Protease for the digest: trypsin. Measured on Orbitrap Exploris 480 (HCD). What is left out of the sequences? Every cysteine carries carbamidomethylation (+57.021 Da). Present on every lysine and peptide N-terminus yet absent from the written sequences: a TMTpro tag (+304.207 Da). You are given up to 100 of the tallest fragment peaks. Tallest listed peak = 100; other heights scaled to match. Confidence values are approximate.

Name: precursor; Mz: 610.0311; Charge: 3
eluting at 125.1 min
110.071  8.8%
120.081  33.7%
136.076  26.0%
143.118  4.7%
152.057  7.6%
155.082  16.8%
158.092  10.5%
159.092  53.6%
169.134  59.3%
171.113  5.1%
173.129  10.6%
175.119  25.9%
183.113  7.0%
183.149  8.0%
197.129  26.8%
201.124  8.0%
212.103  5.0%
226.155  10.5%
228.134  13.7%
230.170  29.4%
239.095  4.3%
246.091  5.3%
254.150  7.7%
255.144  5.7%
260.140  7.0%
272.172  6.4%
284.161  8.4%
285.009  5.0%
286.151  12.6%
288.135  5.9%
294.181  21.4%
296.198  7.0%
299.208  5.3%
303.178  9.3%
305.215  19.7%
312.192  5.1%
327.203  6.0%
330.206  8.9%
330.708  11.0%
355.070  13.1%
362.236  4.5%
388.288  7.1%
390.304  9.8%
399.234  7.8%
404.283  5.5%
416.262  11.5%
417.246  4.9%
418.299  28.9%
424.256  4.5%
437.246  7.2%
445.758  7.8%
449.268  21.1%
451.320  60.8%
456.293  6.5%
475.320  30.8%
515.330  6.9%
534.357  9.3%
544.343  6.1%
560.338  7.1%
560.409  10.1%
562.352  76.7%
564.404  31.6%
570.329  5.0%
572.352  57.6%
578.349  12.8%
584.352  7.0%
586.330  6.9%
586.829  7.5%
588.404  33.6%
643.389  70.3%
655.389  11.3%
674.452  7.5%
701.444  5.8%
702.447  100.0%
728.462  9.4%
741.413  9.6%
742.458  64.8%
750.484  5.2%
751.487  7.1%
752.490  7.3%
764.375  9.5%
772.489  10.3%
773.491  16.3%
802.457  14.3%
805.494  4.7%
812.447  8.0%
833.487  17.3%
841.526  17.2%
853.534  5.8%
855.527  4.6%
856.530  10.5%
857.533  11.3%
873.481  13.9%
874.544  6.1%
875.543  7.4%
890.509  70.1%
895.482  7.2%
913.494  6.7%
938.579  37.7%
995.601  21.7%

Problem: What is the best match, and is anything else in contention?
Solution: IGLNMGPVVAGVIGAR - 99%

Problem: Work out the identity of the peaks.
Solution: 143.118 internal-GL-CO; 155.082 internal-GP; 158.092 y1-NH3; 169.134 internal-PV-CO; 171.113 internal-GL; 175.119 y1; 197.129 internal-PV; 228.134 internal-LN; 246.091 internal-NM; 254.150 internal-GPV; 286.151 y3-NH3; 296.198 internal-PVV; 303.178 y3; 305.215 whole tag; 327.203 internal-VVAG; 390.304 a1; 399.234 y4-NH3; 416.262 y4; 418.299 b1; 424.256 internal-PVVAG; 475.320 b2; 515.330 y5; 560.409 a3; 572.352 y6; 588.404 b3; 643.389 y7; 674.452 a4; 702.447 b4; 742.458 y8; 805.494 a5; 833.487 b5; 841.526 y9; 873.481 b6-NH3; 890.509 b6; 938.579 y10; 995.601 y11